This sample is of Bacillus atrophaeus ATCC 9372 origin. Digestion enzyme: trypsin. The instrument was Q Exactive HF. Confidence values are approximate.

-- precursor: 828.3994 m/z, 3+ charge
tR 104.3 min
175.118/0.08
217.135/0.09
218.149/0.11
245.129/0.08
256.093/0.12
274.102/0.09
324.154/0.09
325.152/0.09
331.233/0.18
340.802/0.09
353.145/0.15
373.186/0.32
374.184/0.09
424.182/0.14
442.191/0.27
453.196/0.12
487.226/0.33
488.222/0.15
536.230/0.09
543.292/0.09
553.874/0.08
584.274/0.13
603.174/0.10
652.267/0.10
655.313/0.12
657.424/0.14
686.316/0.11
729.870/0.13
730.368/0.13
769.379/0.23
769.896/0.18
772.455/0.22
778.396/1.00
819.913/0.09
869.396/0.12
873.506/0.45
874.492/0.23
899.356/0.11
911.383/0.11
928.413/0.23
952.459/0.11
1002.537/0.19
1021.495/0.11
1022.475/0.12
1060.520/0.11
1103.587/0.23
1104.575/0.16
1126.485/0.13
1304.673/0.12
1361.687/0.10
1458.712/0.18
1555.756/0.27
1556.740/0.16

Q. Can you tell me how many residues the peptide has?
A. Residue count: 23.

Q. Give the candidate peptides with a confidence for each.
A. EGSPAPFQNPPEETETDLNVLAK [near certain, 99%]

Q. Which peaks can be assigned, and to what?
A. [(217.135, "int. PF-CO"), (218.149, "y2"), (245.129, "int. PF"), (256.093, "b3-H2O"), (274.102, "b3"), (324.154, "int. PPE"), (331.233, "y3"), (353.145, "b4-H2O"), (373.186, "int. PFQ"), (424.182, "b5-H2O"), (442.191, "b5"), (453.196, "int. PPEE"), (487.226, "int. PFQN"), (543.292, "y10-H2O++"), (657.424, "y6"), (686.316, "b7"), (729.870, "y13++"), (730.368, "y13++ isotope"), (769.379, "y14-H2O++"), (769.896, "y14-NH3++"), (772.455, "y7"), (778.396, "y14++"), (873.506, "y8"), (911.383, "b9-NH3"), (928.413, "b9"), (1002.537, "y9"), (1021.495, "y18++"), (1103.587, "y10"), (1361.687, "y12"), (1458.712, "y13"), (1555.756, "y14")]